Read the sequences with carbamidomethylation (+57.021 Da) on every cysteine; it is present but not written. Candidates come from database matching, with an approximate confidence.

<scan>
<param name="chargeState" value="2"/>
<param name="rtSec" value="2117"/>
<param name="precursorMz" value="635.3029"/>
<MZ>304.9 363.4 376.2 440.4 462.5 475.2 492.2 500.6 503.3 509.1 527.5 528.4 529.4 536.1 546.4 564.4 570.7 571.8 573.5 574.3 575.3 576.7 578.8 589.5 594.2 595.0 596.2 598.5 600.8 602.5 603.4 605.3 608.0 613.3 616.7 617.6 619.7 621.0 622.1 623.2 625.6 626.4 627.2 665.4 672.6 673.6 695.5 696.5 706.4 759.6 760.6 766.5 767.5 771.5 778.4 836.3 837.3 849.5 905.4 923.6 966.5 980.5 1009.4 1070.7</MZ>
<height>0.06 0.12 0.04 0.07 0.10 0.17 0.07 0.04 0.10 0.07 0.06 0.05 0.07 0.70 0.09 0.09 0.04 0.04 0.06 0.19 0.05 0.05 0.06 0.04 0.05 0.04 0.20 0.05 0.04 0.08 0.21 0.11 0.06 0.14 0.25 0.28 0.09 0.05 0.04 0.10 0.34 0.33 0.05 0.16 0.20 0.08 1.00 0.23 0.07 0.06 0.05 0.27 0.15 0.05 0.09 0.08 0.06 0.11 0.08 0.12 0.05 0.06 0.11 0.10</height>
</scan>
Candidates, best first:
1) M[+15.9949]LCALTGNVM[+15.9949]K: 90%
Calculated monoisotopic mass: 1268.5927 Da | Error: -1.1 ppm | Explained intensity: 10% | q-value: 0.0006 | Precursor neutral mass: 1268.591 Da | Order not fixed by the main ion series: M1-L2, G7-K11
Matched peaks:
y3-NH3	376.2
b4	492.2
y5	564.4
b5	605.3
y6	665.4
b6	706.4
y7	778.4
y8	849.5
y9	1009.4

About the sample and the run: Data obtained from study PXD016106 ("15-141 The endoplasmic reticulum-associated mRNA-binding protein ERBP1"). Organism of origin: Trypanosoma brucei. Experimental condition: material: bloodstream-form cells, affinity-purified protein complexes; extract: tandem affinity purification eluate. Protein cleavage by trypsin. Spectra were acquired by CID fragmentation; the instrument was LTQ Orbitrap. Low-resolution MS/MS; allow 0.5 m/z on fragment masses.